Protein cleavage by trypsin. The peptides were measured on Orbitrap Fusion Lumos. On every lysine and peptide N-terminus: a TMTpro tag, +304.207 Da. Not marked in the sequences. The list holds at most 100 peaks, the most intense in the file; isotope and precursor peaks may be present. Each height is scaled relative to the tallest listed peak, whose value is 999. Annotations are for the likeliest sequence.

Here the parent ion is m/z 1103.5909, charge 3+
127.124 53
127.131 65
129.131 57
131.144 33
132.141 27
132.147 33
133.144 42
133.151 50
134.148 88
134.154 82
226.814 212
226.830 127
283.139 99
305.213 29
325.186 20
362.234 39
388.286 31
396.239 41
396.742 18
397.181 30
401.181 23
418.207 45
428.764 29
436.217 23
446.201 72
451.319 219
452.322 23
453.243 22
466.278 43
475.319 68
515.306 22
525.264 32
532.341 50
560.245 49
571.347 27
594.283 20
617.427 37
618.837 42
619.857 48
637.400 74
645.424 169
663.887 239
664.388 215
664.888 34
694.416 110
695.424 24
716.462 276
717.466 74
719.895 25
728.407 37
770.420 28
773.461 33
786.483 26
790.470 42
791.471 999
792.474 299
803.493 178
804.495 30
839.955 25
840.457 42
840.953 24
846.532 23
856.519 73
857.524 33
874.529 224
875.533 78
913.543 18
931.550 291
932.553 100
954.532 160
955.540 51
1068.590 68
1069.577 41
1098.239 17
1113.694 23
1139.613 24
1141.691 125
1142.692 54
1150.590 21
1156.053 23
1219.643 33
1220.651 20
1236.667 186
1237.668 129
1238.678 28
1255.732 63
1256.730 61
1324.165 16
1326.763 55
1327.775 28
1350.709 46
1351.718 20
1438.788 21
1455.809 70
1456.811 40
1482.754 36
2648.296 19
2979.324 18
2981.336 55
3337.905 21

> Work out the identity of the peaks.
y1 +K (451.32), y2 +W (637.40), y3 +G (694.42), y4 +P (791.47), y4²⁺ (396.24), y5 +Y (954.53), y7 +AN (1139.61), y8 +P (1236.67), y8²⁺ (618.84), y9 +N (1350.71), b1 +G (362.23), b2 +I (475.32), b3 +G (532.34), b4 +L (645.42), b5 +A (716.46), b6 +S (803.49), b7 +A (874.53), b8 +G (931.55), b10 +PL (1141.69), b11 +N (1255.73), b12 +A (1326.76), b13 +E (1455.81), y4-H2O (773.46), y8-NH3 (1219.64), y23-NH3²⁺ (1324.17), b7-H2O (856.52), b8-H2O (913.54), b13-NH3 (1438.79), a4 (617.43), a7 (846.53), a10 (1113.69), internal NPA (283.14), internal PLN (325.19), internal NPAN (397.18), internal PANY (446.20), internal PLNAE (525.26), tag ion (305.21), reporter (127.12), reporter (127.13), reporter (129.13), reporter (131.14), reporter (132.14), reporter (132.15), reporter (133.14), reporter (133.15), reporter (134.15), reporter (134.15), y4²⁺ iso1 (396.74), y1 iso1 (452.32), y3 iso1 (695.42), b5 iso1 (717.47), y4 iso1 (792.47), b6 iso1 (804.50), b7-H2O iso1 (857.52), b7 iso1 (875.53), b8 iso1 (932.55), y5 iso1 (955.54), b10 iso1 (1142.69), y8-NH3 iso1 (1220.65), y8 iso1 (1237.67), y8 iso2 (1238.68), b11 iso1 (1256.73), b12 iso1 (1327.78), y9 iso1 (1351.72), b13 iso1 (1456.81)

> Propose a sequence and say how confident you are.
GIGLASAGPLNAETGTLMNPANYPGWK
Assignment confidence: 0.99

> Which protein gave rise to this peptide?
Glucokinase (glk, Q6MNM4), residues 77 to 103.

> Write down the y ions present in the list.
y1, y2, y3, y4, y5, y7, y8 and y9.

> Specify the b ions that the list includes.
b1, b2, b3, b4, b5, b6, b7, b8, b10, b11, b12 and b13.

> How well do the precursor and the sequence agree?
Expected m/z 1103.5913; deviation -0.3 ppm.